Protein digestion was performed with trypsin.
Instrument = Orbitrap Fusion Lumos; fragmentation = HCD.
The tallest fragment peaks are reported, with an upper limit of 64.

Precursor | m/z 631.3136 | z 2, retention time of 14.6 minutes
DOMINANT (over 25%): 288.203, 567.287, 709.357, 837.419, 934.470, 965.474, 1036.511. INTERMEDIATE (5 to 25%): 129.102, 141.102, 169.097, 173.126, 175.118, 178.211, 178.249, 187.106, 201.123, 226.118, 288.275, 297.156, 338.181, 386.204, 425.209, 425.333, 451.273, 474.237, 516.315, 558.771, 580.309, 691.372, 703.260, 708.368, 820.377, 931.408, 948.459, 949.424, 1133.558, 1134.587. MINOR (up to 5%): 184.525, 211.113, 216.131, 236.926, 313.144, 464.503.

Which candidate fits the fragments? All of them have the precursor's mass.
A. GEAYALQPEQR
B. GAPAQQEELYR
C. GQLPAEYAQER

Pick B, GAPAQQEELYR.

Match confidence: 99%
Peak labels: 141.10 is int. AP-CO | 169.10 is int. AP | 175.12 is y1 | 226.12 is b3 | 297.16 is b4 | 338.18 is y2 | 425.21 is b5 | 451.27 is y3 | 474.24 is y7-H2O++ | 558.77 is y9-NH3++ | 567.29 is y9++ | 580.31 is y4 | 709.36 is y5 | 820.38 is y6-NH3 | 837.42 is y6 | 948.46 is y7-NH3 | 965.47 is y7 | 1036.51 is y8 | 1133.56 is y9